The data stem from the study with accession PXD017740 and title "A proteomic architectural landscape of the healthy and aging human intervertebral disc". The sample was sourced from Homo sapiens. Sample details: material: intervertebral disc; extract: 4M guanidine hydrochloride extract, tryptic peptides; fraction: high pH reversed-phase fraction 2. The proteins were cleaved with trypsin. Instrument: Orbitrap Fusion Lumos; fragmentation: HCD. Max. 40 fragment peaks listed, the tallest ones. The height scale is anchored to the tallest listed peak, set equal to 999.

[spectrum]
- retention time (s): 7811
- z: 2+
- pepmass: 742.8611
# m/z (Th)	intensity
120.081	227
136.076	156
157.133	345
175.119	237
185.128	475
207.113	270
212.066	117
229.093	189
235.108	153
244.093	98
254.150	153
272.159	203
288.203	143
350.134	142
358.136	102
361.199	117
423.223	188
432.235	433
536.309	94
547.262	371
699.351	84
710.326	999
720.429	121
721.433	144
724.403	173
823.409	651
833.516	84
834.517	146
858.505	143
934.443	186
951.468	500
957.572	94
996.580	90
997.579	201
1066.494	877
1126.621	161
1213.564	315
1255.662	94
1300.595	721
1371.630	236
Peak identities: 175.119: y1 +R, 361.199: y2 +W, 432.235: y3 +A, 547.262: y4 +D, 710.326: y5 +Y, 823.409: y6 +L, 951.468: y7 +Q, 1066.494: y8 +D, 1213.564: y9 +F, 1300.595: y10 +S, 1371.630: y11 +A, 185.128: b2 +IA, 272.159: b3 +S, 934.443: y7-NH3, 254.150: b3-H2O, 157.133: a2, 207.113: internal SF-CO, 235.108: internal SF, 244.093: internal DQ, 350.134: internal SFD, 120.081: imm F, 136.076: imm Y
Assignment: IASFDQLYDAWR
Probability correct: 0.99
Mods: none
Precursor error: -1.3 ppm
Protein: Hyaluronan and proteoglycan link protein 1 (HAPLN1, P10915)
Position in protein: 188-199
Organism: Homo sapiens
Order taken from the database: none